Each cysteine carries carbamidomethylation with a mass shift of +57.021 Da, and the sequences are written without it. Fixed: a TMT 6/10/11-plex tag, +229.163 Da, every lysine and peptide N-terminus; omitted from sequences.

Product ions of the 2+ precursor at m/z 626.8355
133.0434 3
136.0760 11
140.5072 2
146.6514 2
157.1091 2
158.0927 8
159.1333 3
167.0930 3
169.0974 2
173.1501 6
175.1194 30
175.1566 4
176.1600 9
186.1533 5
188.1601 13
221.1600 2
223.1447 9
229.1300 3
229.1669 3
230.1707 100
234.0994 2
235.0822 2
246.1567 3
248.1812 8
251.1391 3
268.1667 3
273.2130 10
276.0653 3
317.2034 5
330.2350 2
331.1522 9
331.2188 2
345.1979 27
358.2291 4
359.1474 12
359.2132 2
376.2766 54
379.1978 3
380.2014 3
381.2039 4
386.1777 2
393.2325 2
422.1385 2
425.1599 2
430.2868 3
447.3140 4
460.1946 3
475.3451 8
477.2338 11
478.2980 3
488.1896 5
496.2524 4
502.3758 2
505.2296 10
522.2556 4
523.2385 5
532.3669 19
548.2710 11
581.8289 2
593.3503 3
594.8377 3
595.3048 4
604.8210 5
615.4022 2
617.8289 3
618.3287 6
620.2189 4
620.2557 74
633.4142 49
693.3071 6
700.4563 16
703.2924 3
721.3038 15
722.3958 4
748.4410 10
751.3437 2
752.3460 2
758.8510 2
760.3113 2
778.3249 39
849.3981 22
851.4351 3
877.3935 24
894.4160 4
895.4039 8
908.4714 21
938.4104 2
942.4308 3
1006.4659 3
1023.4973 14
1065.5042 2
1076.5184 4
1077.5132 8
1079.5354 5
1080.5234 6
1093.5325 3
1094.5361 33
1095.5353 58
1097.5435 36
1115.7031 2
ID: DCDTGVK
Estimated probability: 99%
Alternative assignments: none close
PTMs: only the fixed ones
Formula: C46[13C]8H91N11[15N]2O18S
Calculated mass: 1251.6535 Da
Error: +2.4 ppm
Bond coverage: 6 of 6
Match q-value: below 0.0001
Protein: Collagen alpha-2(IV) chain (Col4a2, P08122)
Location: 655-661
Taxon: Mus musculus
Precursor neutral mass: 1251.656 Da
Peak labels: 376.28 -> y1, 475.35 -> y2, 532.37 -> y3, 633.41 -> y4, 748.44 -> y5, 908.47 -> y6, 345.20 -> b1, 505.23 -> b2, 620.26 -> b3, 721.30 -> b4, 778.32 -> b5, 877.39 -> b6, 615.40 -> y4-H2O, 703.29 -> b4-H2O, 760.31 -> b5-H2O, 317.20 -> a1, 477.23 -> a2, 693.31 -> a4, 849.40 -> a6, 617.83 -> precursor-H2O^2+, 133.04 -> C(cam) immonium, 230.17 -> whole tag

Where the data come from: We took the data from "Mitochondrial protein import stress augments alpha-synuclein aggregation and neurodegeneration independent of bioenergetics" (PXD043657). organism=Mus musculus. Sample details: material: spinal cord, Triton X-100 insoluble fraction; extract: 0.5% Triton X-100 insoluble fraction. Digestion enzyme: trypsin. MS/MS acquired on Orbitrap Fusion Lumos.